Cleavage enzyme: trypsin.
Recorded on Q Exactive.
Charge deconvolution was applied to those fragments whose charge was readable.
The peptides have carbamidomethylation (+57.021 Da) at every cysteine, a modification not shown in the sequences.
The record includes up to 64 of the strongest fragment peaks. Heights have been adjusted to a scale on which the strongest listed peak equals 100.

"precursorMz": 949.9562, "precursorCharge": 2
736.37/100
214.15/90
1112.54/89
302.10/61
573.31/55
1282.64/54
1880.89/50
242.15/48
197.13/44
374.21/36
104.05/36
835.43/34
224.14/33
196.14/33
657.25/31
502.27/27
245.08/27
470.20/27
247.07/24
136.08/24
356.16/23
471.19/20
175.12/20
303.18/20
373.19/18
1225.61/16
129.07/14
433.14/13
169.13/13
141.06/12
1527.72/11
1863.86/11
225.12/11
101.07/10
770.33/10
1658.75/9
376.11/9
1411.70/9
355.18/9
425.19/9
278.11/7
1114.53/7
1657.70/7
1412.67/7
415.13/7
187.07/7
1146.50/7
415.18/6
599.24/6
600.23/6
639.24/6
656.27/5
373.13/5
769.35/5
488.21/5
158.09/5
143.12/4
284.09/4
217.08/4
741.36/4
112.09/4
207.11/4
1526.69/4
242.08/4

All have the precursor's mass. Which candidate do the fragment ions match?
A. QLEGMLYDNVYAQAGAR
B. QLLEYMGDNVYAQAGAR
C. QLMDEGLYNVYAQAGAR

C, which is QLMDEGLYNVYAQAGAR. The matched b and y ions number 8 for A, 8 for B and 14 for C.

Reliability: 99%
Interpreted peaks: 175.12 [y1]; 303.18 [y3]; 374.21 [y4]; 502.27 [y5]; 573.31 [y6]; 736.37 [y7]; 835.43 [y8]; 1112.54 [y10]; 1225.61 [y11]; 1282.64 [y12]; 1411.70 [y13]; 1526.69 [y14]; 242.15 [b2]; 373.19 [b3]; 488.21 [b4]; 158.09 [y1-NH3]; 224.14 [b2-H2O]; 225.12 [b2-NH3]; 355.18 [b3-H2O]; 356.16 [b3-NH3]; 470.20 [b4-H2O]; 471.19 [b4-NH3]; 599.24 [b5-H2O]; 600.23 [b5-NH3]; 656.27 [b6-H2O]; 657.25 [b6-NH3]; 769.35 [b7-H2O]; 770.33 [b7-NH3]; 1146.50 [b10-NH3]; 101.07 [a1]; 214.15 [a2]; 129.07 [internal AG]; 187.07 [internal EG]; 217.08 [internal DE-CO]; 245.08 [internal DE]; 247.07 [internal MD]; 278.11 [internal YN]; 284.09 [internal DEG-H2O]; 302.10 [internal DEG]; 376.11 [internal MDE]; 415.18 [internal DEGL]; 433.14 [internal MDEG]; 104.05 [imm M]; 112.09 [imm R-NH3]; 136.08 [imm Y]